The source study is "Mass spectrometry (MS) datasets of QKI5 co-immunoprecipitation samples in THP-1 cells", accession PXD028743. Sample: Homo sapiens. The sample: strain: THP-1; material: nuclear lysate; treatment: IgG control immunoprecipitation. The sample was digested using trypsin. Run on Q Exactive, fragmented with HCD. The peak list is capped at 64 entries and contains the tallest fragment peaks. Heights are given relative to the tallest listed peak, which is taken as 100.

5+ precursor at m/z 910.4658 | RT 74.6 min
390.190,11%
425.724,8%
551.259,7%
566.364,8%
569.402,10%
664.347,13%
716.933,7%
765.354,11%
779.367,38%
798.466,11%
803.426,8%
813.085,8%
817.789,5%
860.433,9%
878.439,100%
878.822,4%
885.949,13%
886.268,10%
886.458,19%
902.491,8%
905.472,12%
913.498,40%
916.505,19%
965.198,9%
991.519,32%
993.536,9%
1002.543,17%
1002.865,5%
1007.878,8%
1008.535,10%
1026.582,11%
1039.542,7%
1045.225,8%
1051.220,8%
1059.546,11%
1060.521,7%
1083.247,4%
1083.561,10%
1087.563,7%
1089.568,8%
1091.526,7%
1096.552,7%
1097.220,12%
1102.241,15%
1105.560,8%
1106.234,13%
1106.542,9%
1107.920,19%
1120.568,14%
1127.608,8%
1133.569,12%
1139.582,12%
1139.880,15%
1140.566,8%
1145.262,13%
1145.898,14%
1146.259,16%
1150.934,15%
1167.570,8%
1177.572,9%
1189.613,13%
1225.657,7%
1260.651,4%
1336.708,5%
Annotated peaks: b5 551.26, b6 +I 664.35, b7 +D 779.37, b7²⁺ 390.19, b8 +V 878.44, b9 +L 991.52, b10 +E 1120.57, b11 +G 1177.57, b23²⁺ 1260.65, b24³⁺ +H[Carbamidomethyl] 905.47, y5-CH4SO 569.40, y8-CH4SO 913.50, y9-CH4SO 1026.58, b8-H2O 860.43
Possible peptides:
1. LGEHNIDVLEGNEQFINAAKIITH[Carbamidomethyl]PNFNGNTLDNDIM[Oxidation]LIK, 0.15
2. LGEHNIDVLEGNE[Carbamidomethyl]QFINAAKIITHPNFNGNTLDNDIM[Oxidation]LIK, 0.05
3. LGEHNIDVLEGNEQFINAAKIITHPNFNGNTLDND[Carbamidomethyl]IM[Oxidation]LIK, 0.05
4. LGEHNIDVLEGNEQFINAAKIITHPNFNGNTLD[Carbamidomethyl]NDIM[Oxidation]LIK, 0.05
Positional isomers that this scan does not fully resolve.
Measured neutral mass: 4547.293 Da